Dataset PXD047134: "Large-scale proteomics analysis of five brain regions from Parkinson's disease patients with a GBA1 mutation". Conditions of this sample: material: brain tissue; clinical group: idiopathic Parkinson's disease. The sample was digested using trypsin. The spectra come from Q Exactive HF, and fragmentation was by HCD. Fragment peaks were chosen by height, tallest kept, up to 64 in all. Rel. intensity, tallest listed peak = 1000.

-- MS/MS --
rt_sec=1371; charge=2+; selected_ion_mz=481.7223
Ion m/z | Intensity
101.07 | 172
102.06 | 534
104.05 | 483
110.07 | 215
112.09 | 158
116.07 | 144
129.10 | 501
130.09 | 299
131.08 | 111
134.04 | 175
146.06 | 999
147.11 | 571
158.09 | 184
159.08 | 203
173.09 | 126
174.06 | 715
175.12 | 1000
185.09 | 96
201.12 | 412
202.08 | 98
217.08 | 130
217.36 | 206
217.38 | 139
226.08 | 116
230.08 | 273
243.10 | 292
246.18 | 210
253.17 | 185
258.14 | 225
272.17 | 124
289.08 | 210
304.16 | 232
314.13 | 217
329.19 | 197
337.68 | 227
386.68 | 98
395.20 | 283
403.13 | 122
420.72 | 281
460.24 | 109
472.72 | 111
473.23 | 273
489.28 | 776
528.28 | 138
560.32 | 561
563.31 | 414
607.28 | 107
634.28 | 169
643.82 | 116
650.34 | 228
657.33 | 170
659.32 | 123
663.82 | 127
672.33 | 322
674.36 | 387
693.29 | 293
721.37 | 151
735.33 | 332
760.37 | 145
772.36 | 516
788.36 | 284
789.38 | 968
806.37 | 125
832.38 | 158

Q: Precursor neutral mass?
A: A neutral mass of 961.430 Da follows from (m/z − 1.00728) × 2.

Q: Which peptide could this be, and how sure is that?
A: [Acetyl]-MDNAGKER
Confidence in the match: 99%

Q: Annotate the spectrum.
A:
y1 175.12
a1 146.06
y7 789.38
y4 489.28
b1 174.06
y5 560.32
Imm-E 102.06
y7-NH3 772.36
Imm-M 104.05
y6 674.36
y7++ 395.20
DN internal 230.08
y2 304.16
y6++ 337.68
KE internal 258.14
b2 289.08
y1-NH3 158.09
y6-NH3 657.33
Imm-R-NH3 112.09
b3 403.13
p-H2O++ 472.72
DN-CO internal 202.08
y7-NH3++ 386.68